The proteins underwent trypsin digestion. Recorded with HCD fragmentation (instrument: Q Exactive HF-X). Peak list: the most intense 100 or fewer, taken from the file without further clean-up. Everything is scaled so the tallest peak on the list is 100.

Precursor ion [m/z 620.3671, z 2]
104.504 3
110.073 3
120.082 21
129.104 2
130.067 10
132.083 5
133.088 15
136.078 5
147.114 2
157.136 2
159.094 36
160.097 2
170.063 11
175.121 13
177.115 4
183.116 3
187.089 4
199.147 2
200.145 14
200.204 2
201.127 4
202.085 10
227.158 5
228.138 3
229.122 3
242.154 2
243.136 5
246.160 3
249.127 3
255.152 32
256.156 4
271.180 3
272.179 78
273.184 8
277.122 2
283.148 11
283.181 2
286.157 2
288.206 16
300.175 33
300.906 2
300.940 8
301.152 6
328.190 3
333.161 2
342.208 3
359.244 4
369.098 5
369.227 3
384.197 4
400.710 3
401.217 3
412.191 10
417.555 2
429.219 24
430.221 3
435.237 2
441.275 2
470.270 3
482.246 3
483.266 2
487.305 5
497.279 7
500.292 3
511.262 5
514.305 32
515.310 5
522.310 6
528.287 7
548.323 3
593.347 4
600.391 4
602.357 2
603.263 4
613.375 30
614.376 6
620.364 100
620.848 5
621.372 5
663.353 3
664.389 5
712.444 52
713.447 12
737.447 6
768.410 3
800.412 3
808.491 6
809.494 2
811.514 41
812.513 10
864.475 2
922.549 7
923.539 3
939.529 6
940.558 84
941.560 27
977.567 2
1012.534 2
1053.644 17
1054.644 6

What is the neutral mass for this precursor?
1238.720 Da. Working: subtract the proton mass 1.00728 from the m/z, then multiply by 2.

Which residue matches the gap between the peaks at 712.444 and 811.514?
The gap equals 99.070 and corresponds to valine (V), which has a residue mass of 99.068.

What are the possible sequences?
WLEVVVPELR
Confidence: 99%

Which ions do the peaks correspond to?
[(159.094, "W immonium"), (160.097, "W immonium 13C"), (175.121, "y1"), (199.147, "internal VV"), (201.127, "internal EV-CO"), (229.122, "internal EV"), (243.136, "internal LE"), (271.180, "y2-NH3"), (272.179, "a2"), (273.184, "a2 13C"), (288.206, "y2"), (300.175, "b2"), (328.190, "internal EVV"), (342.208, "internal LEV"), (429.219, "b3"), (430.221, "b3 13C"), (441.275, "internal LEVV"), (497.279, "y4-NH3"), (500.292, "a4"), (514.305, "y4"), (515.310, "y4 13C"), (528.287, "b4"), (613.375, "y5"), (614.376, "y5 13C"), (620.364, "prec^2"), (712.444, "y6"), (713.447, "y6 13C"), (811.514, "y7"), (812.513, "y7 13C"), (922.549, "y8-H2O"), (923.539, "y8-NH3"), (940.558, "y8"), (941.560, "y8 13C"), (1053.644, "y9"), (1054.644, "y9 13C")]

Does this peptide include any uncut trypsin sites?
No missed cleavages.